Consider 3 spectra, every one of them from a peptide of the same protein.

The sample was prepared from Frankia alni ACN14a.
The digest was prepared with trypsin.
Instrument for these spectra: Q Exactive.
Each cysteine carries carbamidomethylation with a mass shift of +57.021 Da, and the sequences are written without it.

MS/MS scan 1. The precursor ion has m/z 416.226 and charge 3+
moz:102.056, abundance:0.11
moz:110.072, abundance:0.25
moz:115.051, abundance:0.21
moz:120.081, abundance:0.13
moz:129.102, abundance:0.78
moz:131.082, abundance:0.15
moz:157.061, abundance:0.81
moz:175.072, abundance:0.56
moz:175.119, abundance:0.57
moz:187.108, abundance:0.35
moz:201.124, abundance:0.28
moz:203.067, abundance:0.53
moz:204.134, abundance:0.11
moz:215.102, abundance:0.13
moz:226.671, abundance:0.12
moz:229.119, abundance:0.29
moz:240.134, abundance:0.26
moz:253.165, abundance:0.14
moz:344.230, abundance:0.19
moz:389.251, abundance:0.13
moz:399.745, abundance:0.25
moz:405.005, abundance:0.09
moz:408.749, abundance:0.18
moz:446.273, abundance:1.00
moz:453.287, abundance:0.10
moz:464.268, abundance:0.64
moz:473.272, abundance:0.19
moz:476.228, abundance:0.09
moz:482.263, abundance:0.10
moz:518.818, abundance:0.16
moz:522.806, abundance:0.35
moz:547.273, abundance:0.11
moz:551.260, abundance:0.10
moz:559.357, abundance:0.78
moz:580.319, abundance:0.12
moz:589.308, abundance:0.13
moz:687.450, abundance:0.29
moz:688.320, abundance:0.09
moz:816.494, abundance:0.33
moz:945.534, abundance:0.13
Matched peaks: 102.056: immonium E | 175.072: a2 | 175.119: y1 | 187.108: DV-CO internal | 201.124: VE-CO internal | 203.067: b2 | 215.102: DV internal | 229.119: VE internal | 344.230: y6 2+ | 389.251: y3 | 399.745: y7-H2O 2+ | 408.749: y7 2+ | 446.273: y4 | 464.268: y8-H2O 2+ | 473.272: y8 2+ | 522.806: y9 2+ | 559.357: y5 | 580.319: y10 2+ | 687.450: y6 | 688.320: b6 | 816.494: y7 | 945.534: y8
Match: SDVEEKLGTLR
How sure: firm

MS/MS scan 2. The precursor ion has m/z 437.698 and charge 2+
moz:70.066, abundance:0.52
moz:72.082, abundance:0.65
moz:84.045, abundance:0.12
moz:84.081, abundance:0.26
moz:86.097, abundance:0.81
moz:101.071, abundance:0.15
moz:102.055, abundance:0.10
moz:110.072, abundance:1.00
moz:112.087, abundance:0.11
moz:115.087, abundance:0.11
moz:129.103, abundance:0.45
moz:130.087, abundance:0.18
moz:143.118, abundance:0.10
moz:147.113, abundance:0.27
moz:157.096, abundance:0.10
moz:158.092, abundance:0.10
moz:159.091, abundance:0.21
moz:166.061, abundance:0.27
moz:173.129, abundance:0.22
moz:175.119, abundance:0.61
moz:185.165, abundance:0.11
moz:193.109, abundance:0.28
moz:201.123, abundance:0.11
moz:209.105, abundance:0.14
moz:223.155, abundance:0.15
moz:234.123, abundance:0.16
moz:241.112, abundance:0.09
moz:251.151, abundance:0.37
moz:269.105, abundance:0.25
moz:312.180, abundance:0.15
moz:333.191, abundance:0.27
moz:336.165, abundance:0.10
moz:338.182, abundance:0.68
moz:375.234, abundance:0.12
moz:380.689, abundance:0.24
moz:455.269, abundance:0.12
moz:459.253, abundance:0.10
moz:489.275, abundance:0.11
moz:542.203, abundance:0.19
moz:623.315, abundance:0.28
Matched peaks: 84.081: immonium K-NH3 | 110.072: immonium H | 129.103: y1-H2O | 130.087: y1-NH3 | 147.113: y1 | 159.091: immonium W | 241.112: a2 | 269.105: b2 | 333.191: y2 | 542.203: b5
Match: HMGTDWK
How sure: good

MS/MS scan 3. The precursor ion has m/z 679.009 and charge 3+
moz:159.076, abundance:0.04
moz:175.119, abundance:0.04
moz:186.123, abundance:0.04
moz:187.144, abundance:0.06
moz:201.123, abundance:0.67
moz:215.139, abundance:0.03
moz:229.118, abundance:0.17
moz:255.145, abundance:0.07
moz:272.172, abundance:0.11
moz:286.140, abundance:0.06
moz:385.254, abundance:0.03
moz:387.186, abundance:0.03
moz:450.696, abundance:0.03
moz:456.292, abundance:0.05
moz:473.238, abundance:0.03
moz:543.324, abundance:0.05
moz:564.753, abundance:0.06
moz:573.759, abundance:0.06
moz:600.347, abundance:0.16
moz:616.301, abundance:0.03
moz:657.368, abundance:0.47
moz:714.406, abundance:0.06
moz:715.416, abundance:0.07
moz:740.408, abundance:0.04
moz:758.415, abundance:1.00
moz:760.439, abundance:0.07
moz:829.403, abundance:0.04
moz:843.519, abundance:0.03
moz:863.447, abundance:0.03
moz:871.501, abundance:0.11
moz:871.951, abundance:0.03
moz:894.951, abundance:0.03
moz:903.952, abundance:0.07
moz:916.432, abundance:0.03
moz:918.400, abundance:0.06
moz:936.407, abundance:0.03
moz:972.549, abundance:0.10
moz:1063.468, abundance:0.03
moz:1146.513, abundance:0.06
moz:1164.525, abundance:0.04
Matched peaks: 159.076: GT internal | 175.119: y1 | 186.123: GK internal | 187.144: TI-CO internal | 201.123: a2 | 215.139: TI internal | 229.118: b2 | 255.145: y2-NH3 | 272.172: y2 | 286.140: b3 | 385.254: y3 | 387.186: b4 | 456.292: y4 | 473.238: KEQS internal | 543.324: y5 | 573.759: b11-H2O 2+ | 600.347: y6 | 657.368: y7 | 740.408: y8-H2O | 758.415: y8 | 829.403: b8 | 871.501: y9 | 871.951: y18-CH4SO 2+ | 894.951: y18-H2O 2+ | 903.952: y18 2+ | 916.432: b9 | 972.549: y10 | 1063.468: b10 | 1146.513: b11-H2O | 1164.525: b11
Match: DLGTGKEQSM[Oxidation]TITGGSALPR
How sure: firm

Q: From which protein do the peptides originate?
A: Chaperone protein DnaK (dnaK, Q0RBC4).

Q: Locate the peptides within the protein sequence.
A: HMGTDWK (72-78), DLGTGKEQSMTITGGSALPR (463-482), SDVEEKLGTLR (536-546).

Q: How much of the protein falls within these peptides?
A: Coverage by residue: 38 of 609 (6%).